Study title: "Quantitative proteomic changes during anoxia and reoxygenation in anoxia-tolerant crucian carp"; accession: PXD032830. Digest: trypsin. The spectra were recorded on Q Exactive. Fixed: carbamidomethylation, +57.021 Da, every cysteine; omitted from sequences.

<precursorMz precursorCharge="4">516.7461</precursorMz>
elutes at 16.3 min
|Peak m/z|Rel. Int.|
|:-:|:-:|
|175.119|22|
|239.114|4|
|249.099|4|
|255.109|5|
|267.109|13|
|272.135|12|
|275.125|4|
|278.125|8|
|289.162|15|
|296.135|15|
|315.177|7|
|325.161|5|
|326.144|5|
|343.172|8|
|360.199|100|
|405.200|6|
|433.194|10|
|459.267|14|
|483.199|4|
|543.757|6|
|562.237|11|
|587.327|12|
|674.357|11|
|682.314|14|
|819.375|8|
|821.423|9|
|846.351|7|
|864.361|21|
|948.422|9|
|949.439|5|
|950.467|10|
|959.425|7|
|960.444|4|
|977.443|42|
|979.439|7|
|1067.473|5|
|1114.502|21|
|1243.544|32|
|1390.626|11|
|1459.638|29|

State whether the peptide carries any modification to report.
Modifications to report: none.

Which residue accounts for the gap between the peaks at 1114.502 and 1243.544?
Taking the difference yields 129.042, in agreement with glutamate (E), residue mass 129.043.

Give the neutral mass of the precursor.
First m/z − 1.00728, then × 4: 2062.955 Da.

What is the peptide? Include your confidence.
#1 TGHHETSNIHEFSAGVANR [99%]

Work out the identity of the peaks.
360.199 = y(3), 977.443 = b(9), 1243.544 = b(11), 1459.638 = b(13)-H2O, 175.119 = y(1), 1114.502 = b(10), 864.361 = b(8), 296.135 = b(3), 289.162 = y(2), 459.267 = y(4), 267.109 = int HE, 272.135 = y(2)-NH3, 587.327 = y(6), 674.357 = y(7), 562.237 = b(5), 950.467 = y(9), 433.194 = b(4), 821.423 = y(8), 343.172 = y(3)-NH3, 278.125 = b(3)-H2O, 846.351 = b(8)-H2O, 959.425 = b(9)-H2O, 405.200 = a(4), 275.125 = int HH, 239.114 = int HE-CO, 249.099 = int HE-H2O